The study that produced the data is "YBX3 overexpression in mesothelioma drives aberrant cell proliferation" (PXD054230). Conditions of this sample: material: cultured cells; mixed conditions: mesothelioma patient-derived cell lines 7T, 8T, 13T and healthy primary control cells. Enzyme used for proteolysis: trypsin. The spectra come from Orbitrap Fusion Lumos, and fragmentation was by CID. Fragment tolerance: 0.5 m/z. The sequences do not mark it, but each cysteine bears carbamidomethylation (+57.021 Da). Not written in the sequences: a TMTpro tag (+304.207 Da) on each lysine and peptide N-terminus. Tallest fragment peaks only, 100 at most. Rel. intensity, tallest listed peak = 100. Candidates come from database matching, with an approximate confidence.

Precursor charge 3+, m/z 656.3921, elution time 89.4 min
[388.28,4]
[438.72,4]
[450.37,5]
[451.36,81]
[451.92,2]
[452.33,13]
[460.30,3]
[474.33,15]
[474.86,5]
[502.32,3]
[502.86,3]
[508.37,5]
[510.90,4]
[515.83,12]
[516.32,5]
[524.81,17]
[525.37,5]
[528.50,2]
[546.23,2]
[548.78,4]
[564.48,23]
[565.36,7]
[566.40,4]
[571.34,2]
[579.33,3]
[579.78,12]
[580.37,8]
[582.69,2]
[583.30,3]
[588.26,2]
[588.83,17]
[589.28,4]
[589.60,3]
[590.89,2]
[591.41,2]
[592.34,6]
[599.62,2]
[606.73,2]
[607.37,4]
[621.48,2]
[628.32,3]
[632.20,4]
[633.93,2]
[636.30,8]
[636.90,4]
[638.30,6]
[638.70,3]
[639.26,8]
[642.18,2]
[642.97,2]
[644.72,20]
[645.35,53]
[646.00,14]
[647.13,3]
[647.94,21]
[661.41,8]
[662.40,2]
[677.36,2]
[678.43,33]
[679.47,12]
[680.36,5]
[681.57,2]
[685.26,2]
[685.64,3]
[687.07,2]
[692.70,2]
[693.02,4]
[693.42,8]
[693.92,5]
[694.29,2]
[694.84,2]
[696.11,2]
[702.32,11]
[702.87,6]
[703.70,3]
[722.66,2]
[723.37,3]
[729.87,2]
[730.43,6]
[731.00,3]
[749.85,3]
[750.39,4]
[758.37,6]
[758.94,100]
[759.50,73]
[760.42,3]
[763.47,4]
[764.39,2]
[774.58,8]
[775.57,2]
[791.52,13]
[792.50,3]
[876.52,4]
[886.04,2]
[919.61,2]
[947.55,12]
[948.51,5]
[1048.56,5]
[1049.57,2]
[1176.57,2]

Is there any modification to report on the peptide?
The answer is no.

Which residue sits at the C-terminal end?
K, that is, lysine.

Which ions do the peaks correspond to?
451.36  y(1)
474.33  b(6)++
515.83  b(7)-H2O++
524.81  b(7)++
564.48  y(2)
565.36  y(2) isotope
579.78  b(8)-H2O++
588.83  b(8)++
636.30  b(9)-H2O++
645.35  b(9)++
661.41  y(3)-NH3
662.40  y(3)-NH3 isotope
678.43  y(3)
679.47  y(3) isotope
693.42  b(10)-H2O++
702.32  b(10)++
758.94  b(11)++
763.47  b(4)
764.39  b(4) isotope
774.58  y(4)-NH3
775.57  y(4)-NH3 isotope
791.52  y(4)
792.50  y(4) isotope
876.52  b(5)
919.61  y(5)
947.55  b(6)
948.51  b(6) isotope
1048.56  b(7)
1049.57  b(7) isotope
1176.57  b(8)

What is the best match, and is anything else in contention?
TIEDLATQLNLK
Posterior probability: 99%

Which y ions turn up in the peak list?
y1, y2, y3, y4 and y5.

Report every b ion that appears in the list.
b4, b5, b6, b7, b8, b9, b10 and b11.

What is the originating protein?
Homeobox protein cut-like 1 (CUX1, P39880), residues 1273 to 1284.

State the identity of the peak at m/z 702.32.
At m/z 702.32 the ion is b(10)++, which denotes the first 10 residues (TIEDLATQLN), charge 2+.